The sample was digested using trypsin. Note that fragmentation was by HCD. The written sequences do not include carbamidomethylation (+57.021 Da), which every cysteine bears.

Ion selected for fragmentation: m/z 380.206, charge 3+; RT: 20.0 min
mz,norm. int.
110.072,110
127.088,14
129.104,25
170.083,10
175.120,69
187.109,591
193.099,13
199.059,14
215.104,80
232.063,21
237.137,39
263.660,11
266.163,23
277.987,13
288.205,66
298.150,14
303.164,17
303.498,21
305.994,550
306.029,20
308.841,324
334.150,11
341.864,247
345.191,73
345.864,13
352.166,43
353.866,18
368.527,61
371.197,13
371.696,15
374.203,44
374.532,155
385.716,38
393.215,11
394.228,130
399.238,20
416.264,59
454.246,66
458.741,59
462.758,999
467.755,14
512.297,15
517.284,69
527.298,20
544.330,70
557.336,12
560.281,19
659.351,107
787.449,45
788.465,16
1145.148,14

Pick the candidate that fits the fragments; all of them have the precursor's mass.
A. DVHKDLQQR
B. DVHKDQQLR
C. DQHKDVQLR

B (DVHKDQQLR).

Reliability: 99%
Assignments:
175.120,y1
288.205,y2
416.264,y3
544.330,y4
659.351,y5
787.449,y6
394.228,y6^2
462.758,y7^2
308.841,y7^3
512.297,y8^2
341.864,y8^3
215.104,b2
352.166,b3
298.150,b5^2
399.238,y3-NH3
527.298,y4-NH3
385.716,y6-NH3^2
454.246,y7-NH3^2
334.150,b3-H2O
187.109,a2
374.203,precursor-H2O^3
374.532,precursor-NH3^3
237.137,int VH
266.163,int HK
110.072,immonium H